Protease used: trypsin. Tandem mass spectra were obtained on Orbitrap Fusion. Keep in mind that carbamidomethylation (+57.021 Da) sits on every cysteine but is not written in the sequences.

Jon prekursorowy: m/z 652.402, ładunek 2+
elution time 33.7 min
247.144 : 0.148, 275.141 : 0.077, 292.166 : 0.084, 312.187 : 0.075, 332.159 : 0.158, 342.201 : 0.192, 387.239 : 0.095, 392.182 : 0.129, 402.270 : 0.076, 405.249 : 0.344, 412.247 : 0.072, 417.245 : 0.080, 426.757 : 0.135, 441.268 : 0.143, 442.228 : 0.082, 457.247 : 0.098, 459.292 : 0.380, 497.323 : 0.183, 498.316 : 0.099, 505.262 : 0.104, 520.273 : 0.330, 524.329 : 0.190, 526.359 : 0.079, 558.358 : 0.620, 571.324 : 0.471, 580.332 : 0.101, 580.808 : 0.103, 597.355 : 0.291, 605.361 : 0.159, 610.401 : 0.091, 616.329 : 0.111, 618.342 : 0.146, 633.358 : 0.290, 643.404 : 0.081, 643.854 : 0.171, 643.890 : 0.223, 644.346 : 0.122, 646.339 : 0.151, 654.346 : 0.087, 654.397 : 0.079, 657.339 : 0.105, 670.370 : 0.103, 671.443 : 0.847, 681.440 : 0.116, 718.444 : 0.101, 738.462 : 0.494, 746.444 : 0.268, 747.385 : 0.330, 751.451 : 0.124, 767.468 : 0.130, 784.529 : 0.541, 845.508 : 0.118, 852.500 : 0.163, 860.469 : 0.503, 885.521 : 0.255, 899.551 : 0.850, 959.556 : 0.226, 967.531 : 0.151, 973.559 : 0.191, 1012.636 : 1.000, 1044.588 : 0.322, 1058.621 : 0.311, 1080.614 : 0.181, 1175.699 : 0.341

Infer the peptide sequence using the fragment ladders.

The precursor has m/z 652.402 and charge 2+, which gives a neutral mass of 1302.789 Da.

The y-ion series, read from the C-terminus, with a start of 19.018 (water plus a proton):
y? 402.270: +383.252 = unidentified residues
y? 459.292: +57.022 = G
y? 558.358: +99.066 = V
y? 671.443: +113.085 = L/I
y? 784.529: +113.086 = L/I
y? 899.551: +115.022 = D
y? 1012.636: +113.085 = L/I
y? 1175.699: +163.063 = Y
Remainder from the last y ion to MH+: 128.10 = K

For the b series, read from the N-terminus and start from a proton (1.007):
b2 292.166: +291.159 = a gap (could be K + Y, in either order)
b3 405.249: +113.083 = L/I
b4 520.273: +115.024 = D
b5 633.358: +113.085 = L/I
b6 746.444: +113.086 = L/I
b7 845.508: +99.064 = V
b? 959.556: +114.048 = a gap consistent with N, or G + G
b? 1058.621: +99.065 = V
Step from the last b ion to MH+ less water: 227.17 = a gap (could be K + V, in either order)

Across the two ladders, b 959.556 to the complement of y 402.270: 57.02 = G

These steps get as far as KYLDLLVGGV(227.17 Da), leaving the gaps open. L stands for leucine or isoleucine, which have the same mass.

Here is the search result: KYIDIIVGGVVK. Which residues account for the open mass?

VK accounts for the 227.17 gap (calc. 227.163).
Peptide mass: 1302.791 Da (calculated).

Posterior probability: 0.99
Explained peaks:
275.141  b2-NH3
292.166  b2
342.201  int(IDI)
387.239  b3-H2O
392.182  int(YID)
402.270  y4
405.249  b3
441.268  y9-H2O^2
459.292  y5
498.316  y10-NH3^2
505.262  int(YIDI)
520.273  b4
558.358  y6
605.361  a5
616.329  b5-NH3
633.358  b5
643.404  prec-H2O^2
643.890  prec-NH3^2
671.443  y7
718.444  a6
746.444  b6
784.529  y8
845.508  b7
899.551  y9
959.556  b9
1012.636  y10
1058.621  b10
1175.699  y11
Apparently also in the isolation window: YPAILTDEVVGK/2 at m/z 652.86, with b3 332.159, y6 646.339, y7 747.385, y8 860.469, y9 973.559, y10 1044.588